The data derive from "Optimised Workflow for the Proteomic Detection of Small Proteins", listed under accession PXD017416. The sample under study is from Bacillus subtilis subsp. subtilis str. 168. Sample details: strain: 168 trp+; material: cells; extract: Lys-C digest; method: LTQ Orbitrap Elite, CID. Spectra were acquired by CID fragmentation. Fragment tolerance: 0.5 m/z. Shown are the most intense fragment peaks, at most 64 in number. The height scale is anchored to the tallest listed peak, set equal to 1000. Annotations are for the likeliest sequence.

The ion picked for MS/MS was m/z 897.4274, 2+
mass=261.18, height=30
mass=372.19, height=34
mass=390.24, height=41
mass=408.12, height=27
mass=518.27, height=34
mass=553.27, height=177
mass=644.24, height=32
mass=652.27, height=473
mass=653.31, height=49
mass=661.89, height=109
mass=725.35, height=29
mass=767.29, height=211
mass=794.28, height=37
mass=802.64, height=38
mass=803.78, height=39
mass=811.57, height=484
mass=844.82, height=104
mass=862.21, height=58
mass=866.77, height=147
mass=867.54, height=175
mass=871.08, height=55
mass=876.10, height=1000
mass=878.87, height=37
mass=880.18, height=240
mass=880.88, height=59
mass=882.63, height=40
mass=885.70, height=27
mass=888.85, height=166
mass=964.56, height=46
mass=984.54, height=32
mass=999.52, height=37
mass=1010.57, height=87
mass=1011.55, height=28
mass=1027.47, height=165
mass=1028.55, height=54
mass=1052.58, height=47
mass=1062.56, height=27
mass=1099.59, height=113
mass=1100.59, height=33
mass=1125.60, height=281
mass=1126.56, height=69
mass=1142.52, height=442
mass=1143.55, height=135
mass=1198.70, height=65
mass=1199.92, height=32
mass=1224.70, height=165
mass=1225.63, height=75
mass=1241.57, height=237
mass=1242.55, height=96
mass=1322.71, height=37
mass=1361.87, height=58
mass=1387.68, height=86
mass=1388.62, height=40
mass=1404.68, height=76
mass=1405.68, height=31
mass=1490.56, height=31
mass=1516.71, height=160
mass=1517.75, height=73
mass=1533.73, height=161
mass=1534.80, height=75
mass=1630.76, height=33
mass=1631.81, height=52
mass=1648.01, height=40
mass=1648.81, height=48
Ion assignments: {"261.18": "y2", "372.19": "y3-18", "390.24": "y3", "553.27": "y4", "652.27": "y5", "653.31": "y5 isotope", "661.89": "y10^2+", "725.35": "b6-17", "767.29": "y6", "811.57": "y13^2+", "999.52": "a8", "1010.57": "b8-17", "1011.55": "b8-17 isotope", "1027.47": "b8", "1028.55": "b8 isotope", "1052.58": "y8", "1125.60": "b9-17", "1126.56": "b9-17 isotope", "1142.52": "b9", "1143.55": "b9 isotope", "1224.70": "b10-17", "1225.63": "b10-17 isotope", "1241.57": "b10", "1242.55": "b10 isotope", "1322.71": "y10", "1387.68": "b11-17", "1388.62": "b11-17 isotope", "1404.68": "b11", "1405.68": "b11 isotope", "1516.71": "b12-17", "1517.75": "b12-17 isotope", "1533.73": "b12", "1534.80": "b12 isotope", "1630.76": "b13-17"}
Ranked matches: {"[Carbamyl]-EGLENRWVDVYENK": "fairly high"}
Mods: carbamylation on the N-terminus | Formula: C78H116N22O27 | Calculated monoisotopic mass: 1792.8380 Da | Share of listed intensity explained: 60% | Backbone bonds with an ion: 8 of 13 | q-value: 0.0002 | Protein match: Oligopeptidase PepF (pepF, O31605) | Neutral mass: 1792.840 Da